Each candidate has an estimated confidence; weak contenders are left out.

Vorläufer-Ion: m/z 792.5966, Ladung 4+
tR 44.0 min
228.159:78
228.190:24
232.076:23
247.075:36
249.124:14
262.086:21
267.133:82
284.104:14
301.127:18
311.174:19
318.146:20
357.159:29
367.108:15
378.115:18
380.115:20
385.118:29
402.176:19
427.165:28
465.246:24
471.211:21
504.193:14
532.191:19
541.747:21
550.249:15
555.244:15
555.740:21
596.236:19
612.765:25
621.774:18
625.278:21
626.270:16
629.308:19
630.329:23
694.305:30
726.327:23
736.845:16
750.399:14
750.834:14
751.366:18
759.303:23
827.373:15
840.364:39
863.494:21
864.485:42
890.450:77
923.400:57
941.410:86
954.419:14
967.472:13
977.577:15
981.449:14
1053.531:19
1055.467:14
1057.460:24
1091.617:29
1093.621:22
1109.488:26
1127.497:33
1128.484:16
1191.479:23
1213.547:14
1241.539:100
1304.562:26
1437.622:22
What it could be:
1. DVLHC[Carbamidomethyl]TNTWNPVC[Carbamidomethyl]ATDDITYHNIC[Carbamidomethyl]TF: 0.90
Mods: carbamidomethylation on C5, carbamidomethylation on C13 and carbamidomethylation on C24
Calculated monoisotopic mass: 3166.3583 Da
Mass error: -0.3 ppm
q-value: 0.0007
Taxon: Equus caballus
Observed mass: 3166.357 Da
Stretches of unproven order: D1-H4, P11-I18, Y20-I23, T25-F26
Peaks accounted for: y2-H2O+ (249.124), y2+ (267.133), internal-NPV (311.174), internal-PVC[Carbamidomethyl] (357.159), internal-NTW (402.176), y3+ (427.165), b4+ (465.246), b8++ (471.211), b9-H2O++ (555.244), b9-NH3++ (555.740), b10-NH3++ (612.765), b5+ (625.278), b6+ (726.327), b7+ (840.364), b8-H2O+ (923.400), b8+ (941.410), y7+ (954.419), y8+ (1055.467), b9-H2O+ (1109.488), b9+ (1127.497), a10+ (1213.547), b10+ (1241.539)

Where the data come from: Species sampled: Equus caballus. Ejaculates separated into seminal plasma and sperm pellet; proteins digested and analysed by Vanquish nanoLC with Orbitrap Exploris 240 in DDA mode; Sequest HT search against horse UniProt proteome, 1% FDR. Sample details: material: spermatozoa (semen pellet). The enzyme used for digestion was trypsin. Fragmentation by HCD.